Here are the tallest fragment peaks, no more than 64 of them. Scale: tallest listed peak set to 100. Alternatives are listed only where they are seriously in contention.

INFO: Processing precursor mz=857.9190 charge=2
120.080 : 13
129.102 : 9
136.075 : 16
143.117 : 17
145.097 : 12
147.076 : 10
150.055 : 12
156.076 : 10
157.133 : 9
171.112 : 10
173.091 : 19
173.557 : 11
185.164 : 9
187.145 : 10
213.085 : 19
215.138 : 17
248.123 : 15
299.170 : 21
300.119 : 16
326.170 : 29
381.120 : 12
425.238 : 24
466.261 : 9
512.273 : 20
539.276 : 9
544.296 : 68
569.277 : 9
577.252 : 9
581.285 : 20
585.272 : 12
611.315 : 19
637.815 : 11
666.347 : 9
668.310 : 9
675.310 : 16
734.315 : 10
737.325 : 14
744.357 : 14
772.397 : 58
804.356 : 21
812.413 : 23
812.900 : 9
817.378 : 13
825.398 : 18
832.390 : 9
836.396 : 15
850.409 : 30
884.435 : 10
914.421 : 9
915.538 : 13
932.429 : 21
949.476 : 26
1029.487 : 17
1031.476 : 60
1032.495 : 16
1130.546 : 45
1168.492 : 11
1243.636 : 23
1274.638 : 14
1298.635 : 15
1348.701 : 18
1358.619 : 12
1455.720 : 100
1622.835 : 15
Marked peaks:
y5	675.310
y6 +E	804.356
y7 +Q	932.429
y8 +V	1031.476
y9 +V	1130.546
y10 +L	1243.636
y12 +PD	1455.720
b2 +TA	173.091
b7-18	666.347
b12-18^2	637.815
a2	145.097
internal SPD	300.119
internal PDL	326.170
internal PDLV	425.238
Imm-Y	136.075
Proposed sequence: TASPDLVVQEHDQLY, probability 0.99
Mods: none
Calculated monoisotopic mass: 1713.8210 Da
Cleavages seen: 8 of 14
Observed mass: 1713.823 Da

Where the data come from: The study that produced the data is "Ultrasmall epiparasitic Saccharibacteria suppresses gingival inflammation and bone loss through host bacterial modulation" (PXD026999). Species sampled: Schaalia odontolytica. Conditions of this sample: material: cell wall; medium: brain heart infusion (BHI) broth; time: 24 h growth; extract: mutanolysin-released cell wall proteins. Proteins were cut into peptides with trypsin. Data acquired on Orbitrap Fusion.